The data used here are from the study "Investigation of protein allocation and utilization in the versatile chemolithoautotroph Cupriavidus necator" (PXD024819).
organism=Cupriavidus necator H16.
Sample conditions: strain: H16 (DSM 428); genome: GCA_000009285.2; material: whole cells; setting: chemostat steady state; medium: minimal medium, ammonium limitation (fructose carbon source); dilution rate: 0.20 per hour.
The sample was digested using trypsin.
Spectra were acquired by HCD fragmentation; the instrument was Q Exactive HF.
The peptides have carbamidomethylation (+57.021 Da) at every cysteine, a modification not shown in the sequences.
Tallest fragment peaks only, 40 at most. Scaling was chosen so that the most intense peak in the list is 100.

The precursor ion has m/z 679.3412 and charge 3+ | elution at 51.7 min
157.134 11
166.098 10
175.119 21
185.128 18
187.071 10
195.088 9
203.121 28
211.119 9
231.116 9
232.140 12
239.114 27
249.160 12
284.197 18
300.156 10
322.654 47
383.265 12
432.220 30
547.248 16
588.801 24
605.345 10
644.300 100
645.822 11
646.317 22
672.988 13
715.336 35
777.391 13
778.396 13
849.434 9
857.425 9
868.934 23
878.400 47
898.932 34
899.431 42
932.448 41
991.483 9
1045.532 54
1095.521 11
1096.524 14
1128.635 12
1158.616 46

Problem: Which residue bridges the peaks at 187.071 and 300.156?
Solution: gap=113.085; residue=leucine or isoleucine (L/I); residue mass=113.084

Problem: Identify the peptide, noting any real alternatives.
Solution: DAIAERFEILYAPDAEGR (firm)

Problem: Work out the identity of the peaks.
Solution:
157.134 int(AI-CO)
175.119 y1
185.128 int(AI)
187.071 b2
232.140 y2
300.156 b3
322.654 y6(2+)
432.220 y4
547.248 y5
644.300 y6
715.336 y7
868.934 y15(2+)
878.400 y8
932.448 b8
991.483 y9
1045.532 b9
1158.616 b10

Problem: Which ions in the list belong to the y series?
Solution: y1, y2, y4, y5, y6, y7, y8, y9 and y15.